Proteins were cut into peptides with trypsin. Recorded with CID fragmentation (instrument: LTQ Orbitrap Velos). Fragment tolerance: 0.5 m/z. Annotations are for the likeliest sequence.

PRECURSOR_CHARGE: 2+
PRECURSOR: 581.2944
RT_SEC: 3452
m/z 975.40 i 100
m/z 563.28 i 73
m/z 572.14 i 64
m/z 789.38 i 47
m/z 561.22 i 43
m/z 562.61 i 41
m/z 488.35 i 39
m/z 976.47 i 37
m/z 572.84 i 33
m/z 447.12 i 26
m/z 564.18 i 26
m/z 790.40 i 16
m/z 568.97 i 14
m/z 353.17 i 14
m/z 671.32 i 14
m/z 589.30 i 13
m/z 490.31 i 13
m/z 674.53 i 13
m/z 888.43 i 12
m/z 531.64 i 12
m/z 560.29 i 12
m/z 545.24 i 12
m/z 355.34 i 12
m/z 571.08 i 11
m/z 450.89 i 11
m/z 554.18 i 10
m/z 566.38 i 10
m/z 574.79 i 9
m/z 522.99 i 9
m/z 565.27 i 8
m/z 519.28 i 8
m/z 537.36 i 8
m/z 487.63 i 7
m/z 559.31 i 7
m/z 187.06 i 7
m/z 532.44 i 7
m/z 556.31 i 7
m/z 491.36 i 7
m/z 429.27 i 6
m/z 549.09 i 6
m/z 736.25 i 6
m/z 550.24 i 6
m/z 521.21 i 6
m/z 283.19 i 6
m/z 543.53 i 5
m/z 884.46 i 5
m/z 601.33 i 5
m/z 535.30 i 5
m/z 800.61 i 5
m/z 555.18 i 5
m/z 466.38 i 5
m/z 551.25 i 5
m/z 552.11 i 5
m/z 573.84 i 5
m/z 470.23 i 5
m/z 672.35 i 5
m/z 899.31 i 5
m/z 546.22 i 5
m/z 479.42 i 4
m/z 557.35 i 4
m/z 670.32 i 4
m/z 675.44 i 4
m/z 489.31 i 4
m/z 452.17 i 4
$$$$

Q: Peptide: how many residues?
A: Its length is 11 residues.

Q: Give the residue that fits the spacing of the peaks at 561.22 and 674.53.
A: It works out to 113.31, which fits leucine or isoleucine (L/I) (residue mass 113.08).

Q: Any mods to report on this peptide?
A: Negative.

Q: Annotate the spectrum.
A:
* 975.40 = y9
* 572.14 = parent-H2O++
* 789.38 = y7
* 561.22 = y5
* 488.35 = b5 or y9++
* 976.47 = y9 isotope
* 447.12 = y4-NH3
* 790.40 = y7 isotope
* 674.53 = y6
* 888.43 = y8
* 355.34 = b4-H2O
* 187.06 = b2
* 884.46 = b9
* 601.33 = b6
* 470.23 = b5-H2O
* 670.32 = a7
* 675.44 = y6 isotope

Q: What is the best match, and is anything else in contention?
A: SVSVDLPGEMK (confidence 0.99)

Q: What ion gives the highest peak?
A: m/z 975.40 is due to y9, that is, the last 9 residues (SVDLPGEMK), charge 1+.

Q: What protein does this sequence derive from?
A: Outer surface protein A (ospA, Q09089), residues 29 to 39 (shared; other genes: 5).

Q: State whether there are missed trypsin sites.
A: There are none.